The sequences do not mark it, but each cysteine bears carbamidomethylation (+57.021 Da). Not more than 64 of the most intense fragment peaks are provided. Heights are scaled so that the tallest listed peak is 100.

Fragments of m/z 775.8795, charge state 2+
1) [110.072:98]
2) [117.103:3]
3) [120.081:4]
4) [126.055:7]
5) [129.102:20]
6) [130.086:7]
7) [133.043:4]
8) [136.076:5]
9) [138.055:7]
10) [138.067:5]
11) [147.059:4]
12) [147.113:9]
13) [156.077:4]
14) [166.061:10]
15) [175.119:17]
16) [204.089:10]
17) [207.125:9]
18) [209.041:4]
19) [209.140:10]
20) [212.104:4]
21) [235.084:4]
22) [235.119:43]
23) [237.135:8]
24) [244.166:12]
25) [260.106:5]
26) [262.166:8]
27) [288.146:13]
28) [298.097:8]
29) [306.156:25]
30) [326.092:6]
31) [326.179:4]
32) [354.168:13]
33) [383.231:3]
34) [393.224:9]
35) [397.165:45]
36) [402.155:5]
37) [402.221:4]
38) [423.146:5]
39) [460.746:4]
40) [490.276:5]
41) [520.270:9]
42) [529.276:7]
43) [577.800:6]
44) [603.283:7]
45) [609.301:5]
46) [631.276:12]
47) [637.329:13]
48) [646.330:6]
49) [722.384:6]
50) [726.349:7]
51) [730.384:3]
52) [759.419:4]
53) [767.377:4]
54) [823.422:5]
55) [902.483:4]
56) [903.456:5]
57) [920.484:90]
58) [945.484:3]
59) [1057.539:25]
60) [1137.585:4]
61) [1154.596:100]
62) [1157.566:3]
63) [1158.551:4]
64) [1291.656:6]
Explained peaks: {"110.072": "immonium H", "120.081": "immonium F", "133.043": "immonium C(cam)", "175.119": "y1", "207.125": "int(HP-CO)", "235.119": "int(HP)", "260.106": "b2", "298.097": "int(CH)", "393.224": "y3", "397.165": "b3", "460.746": "y8^2+", "520.270": "y9-H2O^2+", "529.276": "y9^2+", "577.800": "y10^2+", "603.283": "a5", "609.301": "y5", "631.276": "b5", "637.329": "y11-H2O^2+", "646.330": "y11^2+", "722.384": "y6", "726.349": "y12^2+", "767.377": "p-NH3^2+", "823.422": "y7", "902.483": "y8-H2O", "903.456": "y8-NH3", "920.484": "y8", "1057.539": "y9", "1154.596": "y10", "1158.551": "b10", "1291.656": "y11"}
Best hit: VCHPHPTLSEAFR, probability 0.99
Precursor mass error: -1.0 ppm; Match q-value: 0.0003; Observed mass: 1549.744 Da; Residues whose order the peaks leave open: S9-E10, A11-F12

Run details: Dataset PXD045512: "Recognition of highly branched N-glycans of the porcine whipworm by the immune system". Species: Trichuris suis. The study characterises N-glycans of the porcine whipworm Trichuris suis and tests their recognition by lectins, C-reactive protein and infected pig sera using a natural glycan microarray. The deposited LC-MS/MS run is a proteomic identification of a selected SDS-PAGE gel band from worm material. The proteins underwent trypsin digestion. Measured on Q Exactive.